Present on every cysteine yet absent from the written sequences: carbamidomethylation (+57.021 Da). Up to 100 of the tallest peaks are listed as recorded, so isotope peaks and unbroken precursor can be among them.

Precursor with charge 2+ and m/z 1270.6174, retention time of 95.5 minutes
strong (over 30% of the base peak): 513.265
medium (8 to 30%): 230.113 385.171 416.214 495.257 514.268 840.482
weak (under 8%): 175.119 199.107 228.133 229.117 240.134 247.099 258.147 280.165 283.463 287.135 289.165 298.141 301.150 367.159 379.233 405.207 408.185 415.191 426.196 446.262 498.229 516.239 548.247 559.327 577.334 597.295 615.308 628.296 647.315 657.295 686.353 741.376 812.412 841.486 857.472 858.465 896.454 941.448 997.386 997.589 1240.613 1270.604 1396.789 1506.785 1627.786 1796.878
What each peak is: y4 416.214; y5 513.265; y6 628.296; y7 741.376; y8 812.412; y9 941.448; y12 1240.613; y18 1796.878; b2 230.113; b3 301.150; b5 516.239; b6 615.308; y5-H2O 495.257; b5-H2O 498.229; b6-H2O 597.295; int(QV) 228.133; int(VQ(deam)) 229.117; int(QAS) 287.135; int(DPPG) 367.159; int(QASQ) 415.191; y5 isotope 514.268
Possible peptides:
#1 TQASQVQ(deam)GLGSLEEAVEALDPPGDK 90%
#2 TQASQVQGLGSLEEAVEALDPPGDK via the M+1 peak 5%
Modifications: deamidation on Q7 | Molecular formula: C107H174N28O43 | Calculated mass: 2539.2290 Da | Error: -3.4 ppm | Intensity explained: 67% | Taxon: Homo sapiens | Precursor neutral mass: 2539.220 Da | Order not shown by the fragments: T1-Q2, S4-Q5, G8-E13, E14-V16, P22-K25

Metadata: Sample: Homo sapiens. Protein digestion was performed with trypsin. The fragments were produced by HCD.